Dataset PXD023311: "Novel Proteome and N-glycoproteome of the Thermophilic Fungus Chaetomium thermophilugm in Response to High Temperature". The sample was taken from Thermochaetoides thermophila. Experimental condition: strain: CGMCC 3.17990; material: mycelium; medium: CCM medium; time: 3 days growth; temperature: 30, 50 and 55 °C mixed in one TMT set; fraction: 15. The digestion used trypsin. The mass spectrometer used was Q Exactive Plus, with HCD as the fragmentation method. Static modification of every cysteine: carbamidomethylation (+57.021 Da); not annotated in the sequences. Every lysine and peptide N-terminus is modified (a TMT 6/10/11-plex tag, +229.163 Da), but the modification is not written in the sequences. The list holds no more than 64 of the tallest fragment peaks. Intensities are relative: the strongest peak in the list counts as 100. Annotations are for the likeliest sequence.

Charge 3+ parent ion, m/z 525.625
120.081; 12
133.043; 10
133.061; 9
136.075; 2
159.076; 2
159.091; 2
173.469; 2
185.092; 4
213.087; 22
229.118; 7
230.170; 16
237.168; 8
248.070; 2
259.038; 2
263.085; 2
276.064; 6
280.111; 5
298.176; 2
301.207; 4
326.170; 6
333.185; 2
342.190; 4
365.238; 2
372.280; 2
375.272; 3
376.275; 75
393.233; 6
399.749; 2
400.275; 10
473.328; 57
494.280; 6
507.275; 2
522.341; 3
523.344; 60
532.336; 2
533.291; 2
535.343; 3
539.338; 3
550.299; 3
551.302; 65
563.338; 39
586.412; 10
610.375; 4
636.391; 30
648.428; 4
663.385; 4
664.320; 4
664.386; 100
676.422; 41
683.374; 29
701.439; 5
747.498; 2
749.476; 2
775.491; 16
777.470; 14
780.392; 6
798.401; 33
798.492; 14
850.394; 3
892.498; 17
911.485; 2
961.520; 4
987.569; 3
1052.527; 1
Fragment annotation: imm. F = 120.081, imm. C(cam) = 133.043, imm. Y = 136.075, int. TG = 159.076, int. ID = 229.118, tag ion = 230.170, int. DC-CO = 248.070, int. DC = 276.064, y3 2+ = 342.190, a1 = 365.238, y1 = 376.275, b1 = 393.233, b2 = 494.280, y2 = 523.344, b3-H2O = 533.291, b3 = 551.302, a4 = 636.391, b4 = 664.386, y3 = 683.374, a5 = 749.476, b5 = 777.470, y4-H2O = 780.392, y4 = 798.401, b6 = 892.498, y5 = 911.485, b7 = 1052.527
Putative peptide: YTGIIDCFK
Estimated confidence: firm, 99%
Modifications: only the fixed ones
Theoretical neutral mass: 1573.8580 Da
Explained intensity: 62%
Cleavages seen: 8 of 8
Source protein: ADP/ATP translocase (CTHT_0015330, G0S1Y8)
Residues: 59-67
Taxon: Chaetomium thermophilum
Residues the ladder does not order: none
Further peaks fit a co-eluting peptide: AVYIVPDLPK, 3+, precursor 525.00. Ions: b2 = 400.275, y2 = 473.328, b3 = 563.338, y3 = 586.412, b4 = 676.422, y4 = 701.439, b5 = 775.491, y5 = 798.492, b7 = 987.569